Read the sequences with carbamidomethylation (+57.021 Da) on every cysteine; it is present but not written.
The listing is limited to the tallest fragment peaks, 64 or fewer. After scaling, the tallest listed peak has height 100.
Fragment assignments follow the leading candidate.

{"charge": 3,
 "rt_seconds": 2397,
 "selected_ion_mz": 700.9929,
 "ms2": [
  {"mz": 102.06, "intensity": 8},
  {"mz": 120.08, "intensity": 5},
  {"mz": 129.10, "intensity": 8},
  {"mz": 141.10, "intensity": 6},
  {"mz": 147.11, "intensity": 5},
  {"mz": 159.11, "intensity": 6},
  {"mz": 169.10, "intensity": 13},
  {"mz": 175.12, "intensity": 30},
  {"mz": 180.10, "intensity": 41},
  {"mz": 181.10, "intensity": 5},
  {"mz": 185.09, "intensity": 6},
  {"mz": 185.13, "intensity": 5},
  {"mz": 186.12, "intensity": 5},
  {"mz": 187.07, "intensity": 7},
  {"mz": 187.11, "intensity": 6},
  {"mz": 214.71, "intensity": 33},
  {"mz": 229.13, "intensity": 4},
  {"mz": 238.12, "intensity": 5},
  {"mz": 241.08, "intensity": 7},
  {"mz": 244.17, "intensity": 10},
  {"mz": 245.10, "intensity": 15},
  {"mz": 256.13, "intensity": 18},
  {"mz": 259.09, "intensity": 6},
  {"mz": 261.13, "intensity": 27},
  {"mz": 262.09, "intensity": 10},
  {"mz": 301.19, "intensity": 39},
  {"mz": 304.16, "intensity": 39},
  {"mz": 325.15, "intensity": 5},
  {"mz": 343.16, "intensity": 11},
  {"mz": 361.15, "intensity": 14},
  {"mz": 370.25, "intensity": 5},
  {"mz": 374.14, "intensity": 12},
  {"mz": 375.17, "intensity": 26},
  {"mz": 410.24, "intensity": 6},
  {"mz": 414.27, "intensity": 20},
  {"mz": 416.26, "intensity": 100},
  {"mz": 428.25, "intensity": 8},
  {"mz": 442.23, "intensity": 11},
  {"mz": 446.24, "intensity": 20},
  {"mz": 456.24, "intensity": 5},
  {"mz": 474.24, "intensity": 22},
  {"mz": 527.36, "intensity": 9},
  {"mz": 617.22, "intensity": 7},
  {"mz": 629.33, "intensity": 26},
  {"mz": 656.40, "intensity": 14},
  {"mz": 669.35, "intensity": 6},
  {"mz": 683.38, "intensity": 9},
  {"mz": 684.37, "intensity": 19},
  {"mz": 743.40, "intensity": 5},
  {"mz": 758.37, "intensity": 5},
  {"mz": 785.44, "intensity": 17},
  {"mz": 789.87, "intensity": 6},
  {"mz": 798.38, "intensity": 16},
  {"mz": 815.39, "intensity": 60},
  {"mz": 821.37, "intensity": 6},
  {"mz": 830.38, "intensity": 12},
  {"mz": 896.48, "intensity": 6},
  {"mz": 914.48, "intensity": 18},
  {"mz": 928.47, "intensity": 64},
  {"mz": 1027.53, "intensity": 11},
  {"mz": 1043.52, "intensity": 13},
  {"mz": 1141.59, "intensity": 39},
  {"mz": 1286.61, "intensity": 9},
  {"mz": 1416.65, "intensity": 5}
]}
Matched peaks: y1 +K 147.11, y2 +P 244.17, y3 +G 301.19, y4 +L 414.27, y5 +L 527.36, y6 +E 656.40, y7 +E 785.44, y8 +E 914.48, y9 +E 1043.52, y12 +GGE 1286.61, y15++ +PM[+15.9949]E 830.38, b2 +VS 187.11, b5 +SPA 442.23, y1-H2O 129.10, y8-H2O 896.48, y15-CH4SO++ 798.38, y15-H2O++ 821.37, b2-H2O 169.10, b3-H2O 256.13, a2 159.11, int(SSPA) 343.16, int(PM[+15.9949]E) 374.14, int(PM[+15.9949]EGGE) 617.22, immonium E 102.06
Proposed peptide: VSSPAPM[+15.9949]EGGEEEEELLGPK
Probability: 99%
PTMs: oxidation on M7
Precursor error: -0.0 ppm
Cleavages seen: 12 of 19
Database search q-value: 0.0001
Protein: AT-rich interactive domain-containing protein 1A (ARID1A, O14497)
Location: 1753-1772
Organism: Homo sapiens
Probable co-eluting peptide: IM[+15.9949]NVIGEPIDER, 2+, precursor 701.36. Ions: y1 175.12, b2 261.13, y2 304.16, b3 375.17, b4 474.24, y5 629.33, y6 758.37, y7 815.39, y8 928.47, y10 1141.59

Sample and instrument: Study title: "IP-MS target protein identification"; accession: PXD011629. Recorded for this sample: material: SDS-PAGE gel band of immunoprecipitate; treatment: immunoprecipitation with monoclonal antibody; extract: antibody pull-down, in-gel digest. Proteins were digested with trypsin. Tandem mass spectra were obtained by HCD.